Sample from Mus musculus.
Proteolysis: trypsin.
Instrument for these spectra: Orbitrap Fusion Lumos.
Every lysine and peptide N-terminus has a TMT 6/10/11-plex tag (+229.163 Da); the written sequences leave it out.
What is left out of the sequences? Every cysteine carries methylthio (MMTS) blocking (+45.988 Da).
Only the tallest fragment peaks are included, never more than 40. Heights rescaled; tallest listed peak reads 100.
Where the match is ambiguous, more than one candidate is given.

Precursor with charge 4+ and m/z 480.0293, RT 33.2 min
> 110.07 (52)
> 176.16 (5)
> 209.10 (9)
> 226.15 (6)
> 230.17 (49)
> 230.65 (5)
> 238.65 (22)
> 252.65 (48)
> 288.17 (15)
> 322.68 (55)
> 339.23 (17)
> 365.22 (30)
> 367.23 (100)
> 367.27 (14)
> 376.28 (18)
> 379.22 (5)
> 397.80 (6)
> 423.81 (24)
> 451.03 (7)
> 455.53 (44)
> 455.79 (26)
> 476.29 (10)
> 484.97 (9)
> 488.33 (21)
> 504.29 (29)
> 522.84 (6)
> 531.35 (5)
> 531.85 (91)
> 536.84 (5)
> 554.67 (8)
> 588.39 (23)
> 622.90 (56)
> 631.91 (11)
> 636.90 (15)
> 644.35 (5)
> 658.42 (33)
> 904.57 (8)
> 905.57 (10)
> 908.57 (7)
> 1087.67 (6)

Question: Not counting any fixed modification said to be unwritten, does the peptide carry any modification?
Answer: Yes, phosphorylation on S4.

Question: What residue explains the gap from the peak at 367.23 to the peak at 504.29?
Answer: The interval measures 137.06 and matches histidine (H), residue mass 137.06.

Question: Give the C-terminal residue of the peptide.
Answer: Lysine (K).

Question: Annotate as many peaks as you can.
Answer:
b1	367.23
y5++	531.85
y7-H3PO4++	622.90
b4-H3PO4++	322.68
H immonium	110.07
whole tag	230.17
b2++	252.65
prec-H3PO4++++	455.53
y8-H3PO4++	658.42
b2	504.29
prec-H3PO4++++ isotope	455.79
y3++	423.81
y6++	588.39
y4++	488.33
y1	376.28
a1	339.23
b3++	288.17
y2++	367.27
a2	476.29
int(HA)	209.10
y5-H2O++	522.84
b4-H3PO4	644.35
b5-H3PO4++	379.22

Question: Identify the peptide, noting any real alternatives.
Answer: HHAS(+79.97)ISELKK
Reliability: 99%

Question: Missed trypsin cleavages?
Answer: 1 (after K9).

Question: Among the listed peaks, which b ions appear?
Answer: b1, b2 and b3.

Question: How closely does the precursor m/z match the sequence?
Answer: m/z calculated: 480.0286. Resulting error: +1.4 ppm.

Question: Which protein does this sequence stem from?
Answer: Protein 4.1 (Epb41, P48193), residues 675 to 684.